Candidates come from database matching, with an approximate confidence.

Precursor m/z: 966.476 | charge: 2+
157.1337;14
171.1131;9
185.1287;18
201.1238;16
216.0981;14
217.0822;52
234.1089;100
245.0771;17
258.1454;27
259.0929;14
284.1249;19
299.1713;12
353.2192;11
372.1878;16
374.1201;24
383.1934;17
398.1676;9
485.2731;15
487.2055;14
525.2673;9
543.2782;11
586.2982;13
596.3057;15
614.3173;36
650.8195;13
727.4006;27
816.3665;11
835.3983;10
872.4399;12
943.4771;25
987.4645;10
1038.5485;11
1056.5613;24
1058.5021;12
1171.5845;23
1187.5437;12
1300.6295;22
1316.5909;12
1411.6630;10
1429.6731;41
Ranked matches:
1) IADGKELSELDEEIGVTN	99%
Mods: none
Elemental formula: C81H134N20O34
Calculated monoisotopic mass: 1930.9371 Da
Intensity explained: 80%
Cleavages seen: 10 of 17
Protein: Large ribosomal subunit protein mL46 (mrpl-46, C0VXV6)
Location: 79-96
Protein's organism: Caenorhabditis elegans
Observed mass: 1930.937 Da
Specificity: one end was not made by the enzyme
Ion assignments:
234.1089,y2
217.0822,y2-NH3
1429.6731,b13
614.3173,b6
727.4006,b7
258.1454,int. KE
943.4771,b9
1056.5613,b10
374.1201,int. DEE
1171.5845,b11
1300.6295,b12
185.1287,b2
245.0771,int. DE
372.1878,y4-H2O
201.1238,int. LS
596.3057,b6-H2O
485.2731,b5
216.0981,y2-H2O
259.0929,int. EE
157.1337,a2
487.2055,int. ELDE
650.8195,b12++
586.2982,b11++
1187.5437,y11-H2O
1038.5485,b10-H2O
1411.6630,b13-H2O
171.1131,int. IG

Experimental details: Species sampled: Caenorhabditis elegans. The sample: strain: syp-4::ha(ie29); gfp::cosa-1(meIs8); genotype: HA-tagged SYP-4, GFP-tagged COSA-1; material: meiotic nuclei from germline; time: young adult (48 hours after L1); medium: peptone-enriched nematode growth medium with E. coli OP50; treatment: bait: anti-HA antibody (SYP-4::HA); extract: anti-HA immunoprecipitation, in-gel digestion. Proteolysis was carried out with chymotrypsin.